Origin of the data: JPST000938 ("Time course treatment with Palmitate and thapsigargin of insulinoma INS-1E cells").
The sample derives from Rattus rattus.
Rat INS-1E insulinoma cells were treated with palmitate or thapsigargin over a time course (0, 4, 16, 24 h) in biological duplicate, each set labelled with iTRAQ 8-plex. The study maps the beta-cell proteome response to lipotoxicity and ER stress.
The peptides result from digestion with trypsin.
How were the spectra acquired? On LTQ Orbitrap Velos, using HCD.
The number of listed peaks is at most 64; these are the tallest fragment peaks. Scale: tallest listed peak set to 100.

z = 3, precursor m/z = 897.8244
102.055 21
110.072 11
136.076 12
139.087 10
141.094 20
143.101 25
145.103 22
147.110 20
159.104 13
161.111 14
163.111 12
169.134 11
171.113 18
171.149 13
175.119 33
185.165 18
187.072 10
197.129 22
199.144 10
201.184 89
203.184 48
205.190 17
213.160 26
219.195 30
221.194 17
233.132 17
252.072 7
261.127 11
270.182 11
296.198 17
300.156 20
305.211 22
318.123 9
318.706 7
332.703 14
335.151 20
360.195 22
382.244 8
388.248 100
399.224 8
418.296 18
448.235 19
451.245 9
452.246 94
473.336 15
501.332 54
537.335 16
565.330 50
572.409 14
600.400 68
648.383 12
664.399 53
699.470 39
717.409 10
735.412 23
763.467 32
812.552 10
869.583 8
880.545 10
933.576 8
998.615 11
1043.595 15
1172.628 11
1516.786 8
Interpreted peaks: {"175.12": "y(1)", "335.15": "y(2)", "448.24": "y(3)", "880.55": "y(4)", "1043.60": "y(5)", "1172.63": "y(6)", "1516.79": "y(10)", "452.25": "b(1)", "565.33": "b(2)", "664.40": "b(3)", "763.47": "b(4)", "933.58": "b(6)", "318.12": "y(2)-NH3", "501.33": "b(2)-CH4SO", "600.40": "b(3)-CH4SO", "699.47": "b(4)-CH4SO", "812.55": "b(5)-CH4SO", "869.58": "b(6)-CH4SO", "998.62": "b(7)-CH4SO", "537.34": "a(2)", "270.18": "int VLG", "300.16": "int LGE", "399.22": "int VLGE", "102.06": "imm(E)", "136.08": "imm(Y)", "305.21": "whole tag"}
Leading candidate: [iTRAQ8plex]-M[Oxidation]IVVLGEIGGTEEYK[iTRAQ8plex]IC[Carbamidomethyl]R, probability 0.99
Formula: C104[13C]14H199N29[15N]2O35S2 | Monoisotopic mass: 2690.4597 Da | Bond coverage: 12 of 17 | Protein: ATP-citrate synthase (Acly, P16638) | Residues: 711-728 | Precursor neutral mass: 2690.451 Da